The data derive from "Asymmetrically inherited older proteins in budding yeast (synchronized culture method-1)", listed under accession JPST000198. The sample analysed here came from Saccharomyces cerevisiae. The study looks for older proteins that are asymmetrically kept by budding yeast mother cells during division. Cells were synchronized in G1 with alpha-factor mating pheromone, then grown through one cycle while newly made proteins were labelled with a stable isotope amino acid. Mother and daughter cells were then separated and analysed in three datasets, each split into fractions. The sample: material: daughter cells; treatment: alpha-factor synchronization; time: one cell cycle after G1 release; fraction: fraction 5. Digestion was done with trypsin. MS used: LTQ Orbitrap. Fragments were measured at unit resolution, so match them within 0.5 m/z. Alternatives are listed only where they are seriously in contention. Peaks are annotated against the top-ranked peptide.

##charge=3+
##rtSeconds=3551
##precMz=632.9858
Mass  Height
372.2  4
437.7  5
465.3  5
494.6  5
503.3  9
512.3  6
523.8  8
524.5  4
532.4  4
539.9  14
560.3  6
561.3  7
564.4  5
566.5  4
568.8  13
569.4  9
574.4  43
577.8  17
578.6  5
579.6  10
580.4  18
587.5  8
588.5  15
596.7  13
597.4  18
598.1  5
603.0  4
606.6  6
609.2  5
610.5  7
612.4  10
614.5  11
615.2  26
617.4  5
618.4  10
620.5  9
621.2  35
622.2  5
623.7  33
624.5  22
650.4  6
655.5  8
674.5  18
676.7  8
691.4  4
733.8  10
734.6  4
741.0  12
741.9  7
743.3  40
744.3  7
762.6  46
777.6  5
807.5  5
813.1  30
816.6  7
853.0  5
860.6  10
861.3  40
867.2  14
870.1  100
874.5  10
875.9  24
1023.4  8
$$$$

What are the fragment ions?
| m/z | ion |
|---|---|
| 465.3 | y4 |
| 580.4 | y5 |
| 743.3 | y6 |
| 874.5 | y7 |
| 733.8 | y12^2 |
| 762.6 | y13^2 |
| 813.1 | y14^2 |
| 870.1 | y15^2 |
| 512.3 | b10^2 |
| 577.8 | b11^2 |
| 744.3 | y6 M+1 |

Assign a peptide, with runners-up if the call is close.
SANTGLTDK[Label:13C(6)]EMYDQALK[Label:13C(6)] (secure)

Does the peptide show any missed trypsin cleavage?
Missed sites: 0.

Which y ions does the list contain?
y4, y5, y6, y7, y12, y13, y14 and y15.

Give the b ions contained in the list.
b10 and b11.

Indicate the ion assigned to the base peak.
The peak at m/z 870.1 is the ion y15^2, which here means the last 15 residues (NTGLTDKEMYDQALK), charge 2+.